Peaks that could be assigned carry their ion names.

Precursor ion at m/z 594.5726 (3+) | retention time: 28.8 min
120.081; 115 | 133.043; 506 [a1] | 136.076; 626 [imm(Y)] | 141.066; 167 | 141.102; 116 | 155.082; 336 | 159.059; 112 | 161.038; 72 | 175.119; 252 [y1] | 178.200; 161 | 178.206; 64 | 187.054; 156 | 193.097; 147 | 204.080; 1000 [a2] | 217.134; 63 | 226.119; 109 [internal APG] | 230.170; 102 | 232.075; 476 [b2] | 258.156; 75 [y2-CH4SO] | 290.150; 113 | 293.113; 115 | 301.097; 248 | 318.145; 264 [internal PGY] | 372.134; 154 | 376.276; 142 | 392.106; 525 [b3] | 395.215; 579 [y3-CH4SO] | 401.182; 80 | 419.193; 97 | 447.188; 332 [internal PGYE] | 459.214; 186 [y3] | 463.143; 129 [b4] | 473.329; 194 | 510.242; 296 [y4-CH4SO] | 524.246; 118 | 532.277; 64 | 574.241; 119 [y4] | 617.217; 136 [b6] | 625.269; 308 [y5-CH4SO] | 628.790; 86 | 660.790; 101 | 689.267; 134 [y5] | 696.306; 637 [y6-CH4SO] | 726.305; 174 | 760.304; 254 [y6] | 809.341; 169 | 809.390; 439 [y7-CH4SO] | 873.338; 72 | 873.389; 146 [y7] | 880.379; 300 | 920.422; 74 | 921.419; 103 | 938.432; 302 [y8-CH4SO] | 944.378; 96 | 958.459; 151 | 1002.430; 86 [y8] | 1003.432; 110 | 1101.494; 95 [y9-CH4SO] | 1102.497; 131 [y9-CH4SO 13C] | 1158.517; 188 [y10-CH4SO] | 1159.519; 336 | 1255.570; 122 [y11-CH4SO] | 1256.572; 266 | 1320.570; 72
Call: C(+57.02)AC(+57.02)APGYELADDHM(+15.99)R - 0.95
Molecular formula: C71H108N22O26S3
Calculated monoisotopic mass: 1780.6967 Da
Mass error: -0.4 ppm
Explained intensity: 63%
Bonds covered: 11 of 14
Protein: Vitamin K-dependent protein C (Proc, P33587)
Organism: Mus musculus
Measured neutral mass: 1780.696 Da
Order not shown by the fragments: C1-A2, P5-G6, H13-M14

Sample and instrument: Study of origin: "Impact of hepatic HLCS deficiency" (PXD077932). Species: Mus musculus. Sample details: run type: fraction series; material: liver; genotype: Hlcs floxed; time: 24 h fasted; tmt mix: eGFP-injected control and iCre-injected Hlcs liver knockout; fraction: 10. Digestion enzyme: trypsin. How were the spectra acquired? On Orbitrap Fusion Lumos, using HCD.